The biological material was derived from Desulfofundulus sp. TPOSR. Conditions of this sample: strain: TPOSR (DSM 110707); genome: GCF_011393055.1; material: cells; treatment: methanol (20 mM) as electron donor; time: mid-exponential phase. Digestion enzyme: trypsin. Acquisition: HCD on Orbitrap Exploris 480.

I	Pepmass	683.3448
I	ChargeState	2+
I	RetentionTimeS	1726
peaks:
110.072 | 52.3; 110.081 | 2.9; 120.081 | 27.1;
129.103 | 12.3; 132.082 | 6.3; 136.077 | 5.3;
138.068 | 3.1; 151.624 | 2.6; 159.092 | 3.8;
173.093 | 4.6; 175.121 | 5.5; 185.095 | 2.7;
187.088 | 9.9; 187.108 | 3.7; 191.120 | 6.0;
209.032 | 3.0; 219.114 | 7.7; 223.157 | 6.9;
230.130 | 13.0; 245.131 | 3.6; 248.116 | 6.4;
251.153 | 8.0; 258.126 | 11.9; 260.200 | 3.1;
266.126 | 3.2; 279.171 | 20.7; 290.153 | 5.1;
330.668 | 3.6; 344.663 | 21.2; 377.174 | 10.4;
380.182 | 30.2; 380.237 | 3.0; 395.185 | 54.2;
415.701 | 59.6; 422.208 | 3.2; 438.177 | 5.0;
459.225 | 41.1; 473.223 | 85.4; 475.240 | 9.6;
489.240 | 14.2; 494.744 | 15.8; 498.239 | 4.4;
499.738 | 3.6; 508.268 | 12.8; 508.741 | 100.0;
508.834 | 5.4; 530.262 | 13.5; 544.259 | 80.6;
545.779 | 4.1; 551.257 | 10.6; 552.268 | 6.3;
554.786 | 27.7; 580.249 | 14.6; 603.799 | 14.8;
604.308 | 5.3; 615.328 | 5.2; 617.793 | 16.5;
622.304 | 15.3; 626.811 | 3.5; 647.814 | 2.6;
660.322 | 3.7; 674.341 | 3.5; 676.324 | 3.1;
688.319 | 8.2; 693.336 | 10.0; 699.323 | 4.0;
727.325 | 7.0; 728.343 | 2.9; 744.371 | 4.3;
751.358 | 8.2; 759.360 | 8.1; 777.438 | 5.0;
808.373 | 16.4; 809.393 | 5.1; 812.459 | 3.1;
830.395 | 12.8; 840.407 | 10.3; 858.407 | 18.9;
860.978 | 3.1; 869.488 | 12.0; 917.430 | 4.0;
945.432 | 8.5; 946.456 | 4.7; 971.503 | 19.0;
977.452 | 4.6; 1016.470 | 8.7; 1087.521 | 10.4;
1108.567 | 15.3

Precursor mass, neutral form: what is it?
1364.675 Da, obtained as 2 × (m/z − 1.00728).

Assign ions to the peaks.
508.741 b9++, 473.223 b8++, 544.259 b10++, 395.185 b3, 110.072 H immonium, 554.786 y10++, 120.081 F immonium, 279.171 y2, 971.503 y9, 858.407 y8, 617.793 b11++, 808.373 b7, 1108.567 y10, 622.304 b5, 230.130 a2, 508.268 b4, 258.126 b2, 377.174 b3-H2O, 1087.521 b10, 840.407 y8-H2O, 1016.470 b9, 945.432 b8, 751.358 b6, 251.153 HI internal, 219.114 AF internal, 223.157 HI-CO internal, 191.120 AF-CO internal, 604.308 b5-H2O, 615.328 y6, 290.153 AAF internal, 438.177 NEGH internal, 744.371 y7, 545.779 y10-H2O++, 159.092 W immonium, 499.738 b9-H2O++, 674.341 parent-H2O++, 266.126 GHA internal, 647.814 y11++

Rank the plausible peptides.
AWHINEGHAAFL [0.99]

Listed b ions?
b2, b3, b4, b5, b6, b7, b8, b9, b10 and b11.